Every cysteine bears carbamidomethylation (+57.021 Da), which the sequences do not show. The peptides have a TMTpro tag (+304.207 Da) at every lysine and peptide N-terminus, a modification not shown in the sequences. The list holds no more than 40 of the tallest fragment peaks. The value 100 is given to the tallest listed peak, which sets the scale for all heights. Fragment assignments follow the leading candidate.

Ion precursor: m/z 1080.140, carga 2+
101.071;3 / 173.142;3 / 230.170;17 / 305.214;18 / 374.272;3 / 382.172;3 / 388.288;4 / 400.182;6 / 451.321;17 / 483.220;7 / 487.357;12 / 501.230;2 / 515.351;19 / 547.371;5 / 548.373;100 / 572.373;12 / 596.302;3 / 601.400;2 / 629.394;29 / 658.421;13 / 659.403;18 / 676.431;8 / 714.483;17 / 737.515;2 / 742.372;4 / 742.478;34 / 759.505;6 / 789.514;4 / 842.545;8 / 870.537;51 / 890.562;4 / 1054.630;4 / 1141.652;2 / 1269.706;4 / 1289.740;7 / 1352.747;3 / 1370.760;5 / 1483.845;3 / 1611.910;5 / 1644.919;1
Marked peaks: y1 +K (451.321); y2 +P (548.373); y3 +Q (676.431); y4 +I (789.514); y5 +T (890.562); y9 (1289.740); y13 (1644.919); b2 +PL (515.351); b3 +G (572.373); b4 +G (629.394); b5 +I (742.478); b6 +Q (870.537); b8 +PS (1054.630); b9 +S (1141.652); b10 +Q (1269.706); b11 +T (1370.760); b12 +I (1483.845); b13 +Q (1611.910); y3-H2O (658.421); y3-NH3 (659.403); b11-H2O (1352.747); a1 (374.272); a2 (487.357); a4 (601.400); a5 (714.483); a6 (842.545); int QPSS (400.182); int PSSQT (501.230); immonium Q (101.071); tag ion (305.214)
Putative peptide: PLGGIQPSSQTIQPK
How sure: 99%
Molecular formula: C84[13C]14H165N21[15N]4O28 | Explained intensity: 89% | Bonds covered: 12 of 14 | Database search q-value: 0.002 | Species: Homo sapiens | Observed mass: 2158.265 Da

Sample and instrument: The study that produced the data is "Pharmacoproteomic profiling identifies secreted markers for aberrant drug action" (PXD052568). The sample was obtained from Homo sapiens. Proteins were subjected to digestion with trypsin.